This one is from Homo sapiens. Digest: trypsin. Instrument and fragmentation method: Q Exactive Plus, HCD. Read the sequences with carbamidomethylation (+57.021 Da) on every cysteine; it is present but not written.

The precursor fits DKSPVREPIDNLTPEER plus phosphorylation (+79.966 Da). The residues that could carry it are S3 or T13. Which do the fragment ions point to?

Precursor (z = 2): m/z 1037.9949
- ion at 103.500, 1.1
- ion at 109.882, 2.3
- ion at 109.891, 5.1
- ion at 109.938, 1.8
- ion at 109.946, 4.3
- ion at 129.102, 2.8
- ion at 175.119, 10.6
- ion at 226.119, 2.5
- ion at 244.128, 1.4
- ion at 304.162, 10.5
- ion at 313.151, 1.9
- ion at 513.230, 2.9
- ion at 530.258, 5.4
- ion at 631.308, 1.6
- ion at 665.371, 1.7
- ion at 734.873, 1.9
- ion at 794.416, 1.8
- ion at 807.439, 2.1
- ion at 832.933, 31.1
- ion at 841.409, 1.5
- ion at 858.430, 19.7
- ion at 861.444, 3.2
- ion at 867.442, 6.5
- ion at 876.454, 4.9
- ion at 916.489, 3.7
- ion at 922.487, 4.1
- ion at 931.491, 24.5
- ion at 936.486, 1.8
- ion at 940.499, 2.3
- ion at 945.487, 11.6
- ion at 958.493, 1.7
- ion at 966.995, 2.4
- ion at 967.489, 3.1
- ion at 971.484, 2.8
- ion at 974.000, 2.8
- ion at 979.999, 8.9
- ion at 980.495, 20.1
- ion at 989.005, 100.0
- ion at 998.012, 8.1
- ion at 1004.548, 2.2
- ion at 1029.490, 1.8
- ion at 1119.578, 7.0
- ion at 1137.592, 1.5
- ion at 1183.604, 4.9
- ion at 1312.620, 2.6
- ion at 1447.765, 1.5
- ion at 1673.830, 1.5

y14(2+) at 832.933, y7 at 858.430 and y10 at 1183.604: consistent with S3, not with T13. With the modification at S3, the peptide reads DKS(+79.97)PVREPIDNLTPEER.

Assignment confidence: almost certain, 99%
What each peak is: y1 = 175.119 | y2 = 304.162 | y4 = 530.258 | y5 = 631.308 | y7 = 858.430 | y10 = 1183.604 | y12(2+) = 734.873 | y14(2+) = 832.933 | b2 = 244.128 | y4-17 = 513.230 | y7-17 = 841.409 | y15-98(2+) = 867.442 | y16-98(2+) = 931.491 | y16-18(2+) = 971.484 | b2-18 = 226.119 | b3-98 = 313.151 | b6-98 = 665.371 | b7-98 = 794.416 | b9-98 = 1004.548 | b10-98 = 1119.578 | b13-98 = 1447.765 | b15-98 = 1673.830 | precursor-98(2+) = 989.005 | precursor-17(2+) = 1029.490